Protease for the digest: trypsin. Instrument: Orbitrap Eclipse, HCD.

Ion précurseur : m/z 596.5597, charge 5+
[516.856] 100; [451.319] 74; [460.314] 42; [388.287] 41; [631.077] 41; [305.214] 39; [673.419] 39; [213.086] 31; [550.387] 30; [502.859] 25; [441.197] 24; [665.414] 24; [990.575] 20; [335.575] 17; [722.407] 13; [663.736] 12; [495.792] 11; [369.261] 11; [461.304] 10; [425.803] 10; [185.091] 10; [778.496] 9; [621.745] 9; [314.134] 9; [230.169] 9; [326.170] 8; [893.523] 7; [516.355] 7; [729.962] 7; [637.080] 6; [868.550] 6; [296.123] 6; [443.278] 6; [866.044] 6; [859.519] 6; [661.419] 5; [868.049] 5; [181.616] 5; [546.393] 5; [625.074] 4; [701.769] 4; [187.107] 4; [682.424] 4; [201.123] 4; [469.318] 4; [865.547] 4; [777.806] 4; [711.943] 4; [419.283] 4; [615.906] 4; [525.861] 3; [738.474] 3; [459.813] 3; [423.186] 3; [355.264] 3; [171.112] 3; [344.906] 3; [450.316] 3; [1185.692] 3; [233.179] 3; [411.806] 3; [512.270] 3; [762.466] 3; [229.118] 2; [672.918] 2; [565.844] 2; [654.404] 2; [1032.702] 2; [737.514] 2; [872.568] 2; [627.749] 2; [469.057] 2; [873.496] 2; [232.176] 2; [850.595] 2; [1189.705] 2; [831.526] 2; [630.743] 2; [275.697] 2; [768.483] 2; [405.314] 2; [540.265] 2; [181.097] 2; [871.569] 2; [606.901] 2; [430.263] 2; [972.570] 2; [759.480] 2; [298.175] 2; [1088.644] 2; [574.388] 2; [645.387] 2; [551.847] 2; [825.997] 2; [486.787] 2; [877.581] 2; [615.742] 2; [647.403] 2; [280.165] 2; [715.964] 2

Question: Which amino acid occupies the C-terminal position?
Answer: Lysine (K).

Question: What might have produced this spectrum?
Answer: [TMTpro]-K[TMTpro]LS[Phospho]LPTDLK[TMTpro]PDLDVK[TMTpro] (99%)

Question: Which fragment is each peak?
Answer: 185.091 int. PD-CO, 201.123 int. DL-CO, 213.086 int. PD, 229.118 int. DL, 275.697 y2++, 296.123 int. PTD-H2O, 305.214 tag ion, 314.134 int. PTD, 326.170 int. PDL, 369.261 b1++, 425.803 b2++, 441.197 int. PDLD, 451.319 y1, 460.314 b3-H3PO4++, 486.787 y6-H2O++, 495.792 y6++, 516.856 b4-H3PO4++, 540.265 int. PDLDV, 546.393 int. LK[TMTpro], 550.387 y2, 565.844 b4++, 615.906 b6-H3PO4++, 645.387 int. K[TMTpro]PD, 647.403 y3-H2O, 661.419 int. DLK[TMTpro], 663.736 b9+++, 665.414 y3, 673.419 b7-H3PO4++, 711.943 y7++, 722.407 b7++, 729.962 b8-H3PO4++, 737.514 b1, 759.480 y8-H2O++, 762.466 int. TDLK[TMTpro], 768.483 y8++, 778.496 y4, 825.997 y9++, 850.595 b2, 859.519 int. PTDLK[TMTpro], 893.523 y5, 972.570 y6-H2O, 990.575 y6, 1032.702 b4-H3PO4

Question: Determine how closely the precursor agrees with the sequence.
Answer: Computed m/z 596.5595, giving +0.3 ppm error.